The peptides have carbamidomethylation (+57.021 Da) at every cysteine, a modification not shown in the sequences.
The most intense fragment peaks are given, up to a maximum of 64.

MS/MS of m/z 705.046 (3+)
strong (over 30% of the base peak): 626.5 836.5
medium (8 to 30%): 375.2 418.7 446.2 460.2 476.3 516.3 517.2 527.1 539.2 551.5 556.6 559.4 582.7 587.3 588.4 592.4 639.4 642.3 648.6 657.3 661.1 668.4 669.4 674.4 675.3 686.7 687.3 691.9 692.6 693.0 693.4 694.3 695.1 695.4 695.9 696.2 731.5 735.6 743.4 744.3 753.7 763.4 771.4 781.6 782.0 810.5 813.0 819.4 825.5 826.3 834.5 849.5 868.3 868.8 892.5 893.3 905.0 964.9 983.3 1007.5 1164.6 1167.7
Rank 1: FSTASGPQQLM[Oxidation]LPLPLPATK
Match confidence: high
Chemical formula: C96H157N23O28S | Theoretical neutral mass: 2112.1289 Da | Explained intensity: 25% | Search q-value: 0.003
Annotated peaks: 476.3 b5-H2O, 626.5 y6, 639.4 b12²⁺, 782.0 y14²⁺, 810.5 y15²⁺, 836.5 y8, 849.5 b16²⁺, 1164.6 b11

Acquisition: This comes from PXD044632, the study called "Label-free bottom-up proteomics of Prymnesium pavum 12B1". The biological source of the sample is Prymnesium parvum. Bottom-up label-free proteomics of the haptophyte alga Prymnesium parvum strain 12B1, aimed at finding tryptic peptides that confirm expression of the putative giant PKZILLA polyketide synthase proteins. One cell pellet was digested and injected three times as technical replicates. The sample: strain: 12B1; material: lyophilized cell pellet; extract: tryptic peptides (urea/SDS lysate). Digest: trypsin. How were the spectra acquired? On Orbitrap Fusion, using CID. MS2 resolution: low (0.5 m/z tolerance).